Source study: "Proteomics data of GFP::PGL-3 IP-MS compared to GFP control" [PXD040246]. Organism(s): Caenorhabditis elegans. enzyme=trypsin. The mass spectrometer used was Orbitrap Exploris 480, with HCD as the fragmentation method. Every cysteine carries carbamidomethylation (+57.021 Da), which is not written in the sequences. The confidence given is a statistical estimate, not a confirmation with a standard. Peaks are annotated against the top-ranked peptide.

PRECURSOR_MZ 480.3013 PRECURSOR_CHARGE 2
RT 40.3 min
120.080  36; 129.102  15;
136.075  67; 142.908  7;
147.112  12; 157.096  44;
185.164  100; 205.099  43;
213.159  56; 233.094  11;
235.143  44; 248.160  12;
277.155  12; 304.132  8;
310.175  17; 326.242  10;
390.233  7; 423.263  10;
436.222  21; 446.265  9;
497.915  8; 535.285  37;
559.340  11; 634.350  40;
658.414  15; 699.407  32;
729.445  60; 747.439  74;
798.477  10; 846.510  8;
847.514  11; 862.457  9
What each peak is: 147.112 -> y1, 248.160 -> y2, 436.222 -> y4, 535.285 -> y5, 634.350 -> y6, 747.439 -> y7, 846.510 -> y8, 213.159 -> b2, 326.242 -> b3, 129.102 -> y1-H2O, 729.445 -> y7-H2O, 185.164 -> a2, 157.096 -> internal VG, 205.099 -> internal MT-CO, 233.094 -> internal MT
Rank 1: IVIVVGMTK - confident, 99%
Mods: none; Chemical formula: C44H82N10O11S; Explained intensity: 63%; Bond coverage: 7 of 8; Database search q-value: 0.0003; Source protein: Coronin-7 (pod-1, K8ESK9); Location: 824-832; Organism: Caenorhabditis elegans; Precursor neutral mass: 958.588 Da; Order taken from the database: G6-M7